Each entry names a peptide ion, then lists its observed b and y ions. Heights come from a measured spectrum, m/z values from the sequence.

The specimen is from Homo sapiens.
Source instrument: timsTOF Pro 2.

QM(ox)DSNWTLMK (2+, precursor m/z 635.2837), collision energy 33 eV
    994.466 / 9999 y_8
    879.330 / 9828 b_7
    492.285 / 9740 y_4
    678.364 / 8373 y_5
    879.439 / 7519 y_7
    391.237 / 6240 y_3
    278.153 / 5297 y_2
    792.407 / 4956 y_6
    391.128 / 4357 b_3
    1123.455 / 3845 b_9
    992.414 / 1965 b_8
    478.160 / 940 b_4
    1141.502 / 854 y_9

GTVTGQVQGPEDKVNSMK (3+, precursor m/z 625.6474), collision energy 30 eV
    809.399 / 9999 y_15++
    758.875 / 8110 y_14++
    730.364 / 4304 y_13++
    666.335 / 4238 y_12++
    858.933 / 3708 y_16++
    616.801 / 2517 y_11++
    258.145 / 2185 b_3
    578.297 / 2152 y_5
    771.400 / 2152 b_8
    544.273 / 1953 b_6
    479.228 / 1920 y_4
    1104.535 / 1854 y_10
    821.419 / 1688 y_7
    1047.514 / 1622 y_9
    1331.662 / 1423 y_12
    359.193 / 1258 b_4
    1232.594 / 1258 y_11
    552.771 / 695 y_10++
    909.457 / 331 y_17++

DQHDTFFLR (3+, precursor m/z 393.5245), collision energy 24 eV
    496.179 / 9999 b_4
    435.271 / 9286 y_3
    582.340 / 6069 y_4
    683.388 / 6069 y_5
    381.152 / 5595 b_3
    798.414 / 5239 y_6
    288.203 / 4643 y_2
    597.226 / 3452 b_5

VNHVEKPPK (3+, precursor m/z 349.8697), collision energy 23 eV
    341.218 / 9999 y_3
    697.424 / 9755 y_6
    351.178 / 8769 b_3
    598.356 / 8359 y_5
    402.722 / 7948 b_7++
    244.166 / 7787 y_2
    474.767 / 7460 y_8++
    579.289 / 5165 b_5
    469.313 / 3852 y_4
    450.246 / 3195 b_4
    707.383 / 2951 b_6
    834.483 / 2295 y_7
    417.745 / 901 y_7++

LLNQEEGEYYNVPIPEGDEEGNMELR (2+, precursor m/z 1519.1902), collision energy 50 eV
    719.350 / 9999 y_6
    417.246 / 6962 y_3
    784.384 / 6469 b_7
    1353.596 / 6371 b_11
    977.436 / 4509 y_8
    548.286 / 4118 y_4
    848.393 / 4018 y_7
    913.426 / 3332 b_8
    1076.490 / 2549 b_9
    1375.579 / 2353 y_12
    598.320 / 2157 b_5
    1452.664 / 1078 b_12
    727.362 / 980 b_6
    1239.553 / 980 b_10
    1585.716 / 980 y_14

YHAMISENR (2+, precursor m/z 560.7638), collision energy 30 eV
    301.130 / 9999 b_2
    616.291 / 5366 b_5
    618.321 / 4958 y_5
    946.409 / 4958 b_8
    749.361 / 4714 y_6
    372.167 / 4309 b_3
    820.398 / 3901 y_7
    505.237 / 2114 y_4